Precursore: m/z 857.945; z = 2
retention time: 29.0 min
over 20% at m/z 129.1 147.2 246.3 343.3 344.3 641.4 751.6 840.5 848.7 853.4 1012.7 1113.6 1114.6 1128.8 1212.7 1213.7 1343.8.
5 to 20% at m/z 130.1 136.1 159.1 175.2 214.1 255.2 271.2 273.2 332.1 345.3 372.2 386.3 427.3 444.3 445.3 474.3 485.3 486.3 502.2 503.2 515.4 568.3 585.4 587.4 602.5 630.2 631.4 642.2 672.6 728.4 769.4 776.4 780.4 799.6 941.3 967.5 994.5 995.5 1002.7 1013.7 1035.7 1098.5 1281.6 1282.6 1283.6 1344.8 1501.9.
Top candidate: VNGTMVTNSSHLEVVK (0.99)
Modifications: none
Formula: C72H123N21O25S
Theoretical neutral mass: 1713.8720 Da
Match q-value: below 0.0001
Protein match: Rho guanine nucleotide exchange factor 11 (ARHGEF11, O15085)
Protein's organism: Homo sapiens
Observed mass: 1713.875 Da
Order taken from the database: V1-N2, N8-H11, E13-V14
Matched peaks:
  129.1 y1-H2O
  147.2 y1
  214.1 b2
  246.3 y2
  271.2 b3
  372.2 b4
  474.3 y4
  485.3 b5-H2O
  486.3 b5-NH3
  503.2 b5
  585.4 b6-NH3
  587.4 y5
  602.5 b6
  672.6 y12++
  751.6 y14++
  1012.7 y9
  1013.7 y9 13C
  1113.6 y10
  1114.6 y10 13C
  1128.8 b11
  1212.7 y11
  1213.7 y11 13C
  1343.8 y12
  1344.8 y12 13C
  1501.9 y14

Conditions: The sample was obtained from Homo sapiens. Recorded for this sample: strain: HEK; material: cell lysate; extract: GFP-Trap immunoprecipitation, on-bead trypsin/LysC digest; time: 2 days after transfection. Proteins were cut into peptides with trypsin. Peptides were fragmented with HCD and the spectra were recorded on Orbitrap Fusion. Fragment tolerance: 0.5 m/z.